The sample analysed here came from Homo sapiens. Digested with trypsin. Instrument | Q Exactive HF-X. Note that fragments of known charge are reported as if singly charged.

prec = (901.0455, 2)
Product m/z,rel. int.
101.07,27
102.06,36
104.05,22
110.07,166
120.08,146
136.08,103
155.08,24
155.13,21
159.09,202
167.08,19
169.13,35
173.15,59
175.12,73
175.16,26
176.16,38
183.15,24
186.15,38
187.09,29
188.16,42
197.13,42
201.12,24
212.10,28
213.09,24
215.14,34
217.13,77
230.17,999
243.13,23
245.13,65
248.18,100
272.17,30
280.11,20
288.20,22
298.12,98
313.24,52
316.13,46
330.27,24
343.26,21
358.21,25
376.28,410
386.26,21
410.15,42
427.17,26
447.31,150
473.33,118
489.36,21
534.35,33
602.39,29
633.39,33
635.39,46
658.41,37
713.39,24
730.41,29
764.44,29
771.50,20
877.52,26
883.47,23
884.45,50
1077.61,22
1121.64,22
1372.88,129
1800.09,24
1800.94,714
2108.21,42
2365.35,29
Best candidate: [Acetyl]-SWIPFK[TMT6plex]IGQPK[TMT6plex] [0.98]
PTMs: acetylation on the N-terminus, a TMT 6/10/11-plex tag on K6 and a TMT 6/10/11-plex tag on K11
Theoretical neutral mass: 1800.0704 Da
Mass error: +3.4 ppm
Bond coverage: 6 of 10
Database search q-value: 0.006
From protein: Bridging integrator 3 (BIN3, Q9NQY0)
Stretches of unproven order: S1-W2, P4-K6, G8-Q9
Explained peaks: imm Q = 101.07, a1 = 102.06, imm F = 120.08, imm W = 159.09, tag ion = 230.17, b2-H2O = 298.12, b2 = 316.13, internal IPF = 358.21, y1 = 376.28, y2 = 473.33, internal PFK[TMT6plex] = 602.39, y4 = 658.41, y5 = 771.50, y8 = 1372.88